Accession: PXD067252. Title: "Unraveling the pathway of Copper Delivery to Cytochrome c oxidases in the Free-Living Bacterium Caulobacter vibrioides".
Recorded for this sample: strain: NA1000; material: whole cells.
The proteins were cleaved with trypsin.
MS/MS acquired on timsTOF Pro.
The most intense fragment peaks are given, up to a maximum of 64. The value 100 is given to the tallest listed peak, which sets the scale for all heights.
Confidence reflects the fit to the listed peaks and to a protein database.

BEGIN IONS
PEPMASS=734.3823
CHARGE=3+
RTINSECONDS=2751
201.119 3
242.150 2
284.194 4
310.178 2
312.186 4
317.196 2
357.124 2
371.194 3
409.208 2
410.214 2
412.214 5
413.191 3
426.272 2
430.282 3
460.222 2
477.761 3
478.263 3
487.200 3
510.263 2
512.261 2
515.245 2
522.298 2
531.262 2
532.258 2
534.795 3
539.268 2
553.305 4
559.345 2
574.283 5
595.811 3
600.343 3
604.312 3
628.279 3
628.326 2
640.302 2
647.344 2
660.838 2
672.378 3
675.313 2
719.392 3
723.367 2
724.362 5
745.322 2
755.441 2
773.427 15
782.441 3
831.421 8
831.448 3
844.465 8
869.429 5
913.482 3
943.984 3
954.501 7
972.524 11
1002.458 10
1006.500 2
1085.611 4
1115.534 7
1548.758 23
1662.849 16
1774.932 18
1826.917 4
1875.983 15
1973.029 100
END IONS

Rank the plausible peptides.
DLPTILTEQIAHFFQHYK
Conf.: very high, 99%
Alternative assignments: none close

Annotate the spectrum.
242.150 int. QI, 310.178 y2, 371.194 int. EQI, 409.208 b4-H2O, 413.191 int. FQH, 522.298 b5-H2O, 539.268 y8^2+, 595.811 y9^2+, 724.362 y11^2+, 831.421 y13^2+, 869.429 y6, 1006.500 y7, 1548.758 y12, 1774.932 y14, 1875.983 y15, 1973.029 y16

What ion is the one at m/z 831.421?
For m/z 831.421, the assignment is y13^2+: the last 13 residues (LTEQIAHFFQHYK), charge 2+.

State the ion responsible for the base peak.
Peak m/z 1973.029 -> y16: the last 16 residues (PTILTEQIAHFFQHYK), charge 1+.